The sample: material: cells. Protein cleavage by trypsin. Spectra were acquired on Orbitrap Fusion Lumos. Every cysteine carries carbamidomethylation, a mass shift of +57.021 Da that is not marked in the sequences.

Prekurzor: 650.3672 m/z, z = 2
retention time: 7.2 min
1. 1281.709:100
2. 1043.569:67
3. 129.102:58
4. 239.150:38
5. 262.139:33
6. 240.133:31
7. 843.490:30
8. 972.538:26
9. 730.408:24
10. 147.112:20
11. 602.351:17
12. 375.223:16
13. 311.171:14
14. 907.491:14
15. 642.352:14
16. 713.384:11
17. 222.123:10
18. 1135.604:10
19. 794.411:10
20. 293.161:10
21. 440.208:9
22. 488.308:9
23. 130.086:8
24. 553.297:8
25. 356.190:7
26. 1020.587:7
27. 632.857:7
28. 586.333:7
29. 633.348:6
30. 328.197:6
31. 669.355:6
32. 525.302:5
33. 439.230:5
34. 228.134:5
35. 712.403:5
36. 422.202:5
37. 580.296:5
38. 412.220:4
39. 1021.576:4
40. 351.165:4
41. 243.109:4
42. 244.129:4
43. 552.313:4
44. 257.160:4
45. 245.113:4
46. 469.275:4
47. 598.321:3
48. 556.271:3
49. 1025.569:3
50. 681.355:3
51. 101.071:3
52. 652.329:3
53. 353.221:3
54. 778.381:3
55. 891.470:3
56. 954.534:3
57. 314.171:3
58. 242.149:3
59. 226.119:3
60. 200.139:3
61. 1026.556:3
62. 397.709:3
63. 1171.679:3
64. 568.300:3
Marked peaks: y_1+ +K = 147.112, y_2+ +D = 262.139, y_3+ +L = 375.223, y_4+ +L = 488.308, y_5+ +N = 602.351, y_6+ +Q = 730.408, y_7+ +I = 843.490, y_8+ +E = 972.538, y_9+ +A = 1043.569, y_10+ +K = 1171.679, y_10++ = 586.333, b_2+ +QK = 257.160, b_3+ +A = 328.197, y_1-H2O+ = 129.102, y_1-NH3+ = 130.086, y_2-H2O+ = 244.129, y_2-NH3+ = 245.113, y_5-NH3++ = 293.161, y_6-H2O+ = 712.403, y_6-NH3+ = 713.384, y_8-H2O+ = 954.534, y_9-H2O+ = 1025.569, y_9-NH3+ = 1026.556, b_2-H2O+ = 239.150, b_2-NH3+ = 240.133, b_3-NH3+ = 311.171, b_4-H2O+ = 439.230, b_4-NH3+ = 440.208, b_5-H2O+ = 552.313, b_5-NH3+ = 553.297, b_6-NH3+ = 681.355, b_7-H2O+ = 794.411, b_7-H2O++ = 397.709, b_8-H2O+ = 907.491, b_9-H2O+ = 1020.587, b_9-NH3+ = 1021.576, b_10-H2O+ = 1135.604, a_1+ = 101.071, KA internal = 200.139, NL internal = 228.134, IQ internal = 242.149, QN internal = 243.109, AEI internal = 314.171, IQN internal = 356.190, IQNL internal = 469.275
Sequence: QKAEIQNLLDK
ID confidence: 99%
Modified residues: none; Matched intensity: 75%; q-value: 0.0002; Observed mass: 1298.720 Da